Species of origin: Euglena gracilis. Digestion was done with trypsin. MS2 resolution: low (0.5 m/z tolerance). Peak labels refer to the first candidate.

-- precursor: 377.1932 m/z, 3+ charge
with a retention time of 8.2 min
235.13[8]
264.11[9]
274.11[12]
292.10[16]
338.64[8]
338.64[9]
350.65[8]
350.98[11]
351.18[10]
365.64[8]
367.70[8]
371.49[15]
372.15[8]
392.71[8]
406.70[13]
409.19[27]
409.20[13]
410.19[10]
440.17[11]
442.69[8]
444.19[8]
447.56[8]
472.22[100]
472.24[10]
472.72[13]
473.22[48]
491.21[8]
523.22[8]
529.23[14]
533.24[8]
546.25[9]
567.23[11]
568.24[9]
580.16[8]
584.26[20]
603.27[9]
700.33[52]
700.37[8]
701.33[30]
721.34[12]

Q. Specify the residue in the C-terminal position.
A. R, that is, arginine.

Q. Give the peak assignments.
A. {"y3 +FSR": 409.19, "y4 +H": 546.25, "y5 +G": 603.27, "y6 +P": 700.33, "y6 2+": 350.98, "y8 2+ +SR": 472.22, "b2 +WS": 274.11, "b4 2+ +RP": 264.11, "b5 +G": 584.26, "b6 +H": 721.34, "y4-NH3": 529.23, "prec-H2O 3+": 371.49}

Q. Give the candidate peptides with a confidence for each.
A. WSRPGHFSR
Posterior probability: 99%
Lower-ranked matches: none found

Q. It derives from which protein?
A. Photosystem I P700 chlorophyll a apoprotein A1 (psaA, P19430), residues 29 to 37.

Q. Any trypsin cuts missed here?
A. Zero missed sites.

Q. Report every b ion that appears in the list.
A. b2, b4, b5 and b6.

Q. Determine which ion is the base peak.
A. It is y8 2+ at m/z 472.22: the last 8 residues (SRPGHFSR), charge 2+.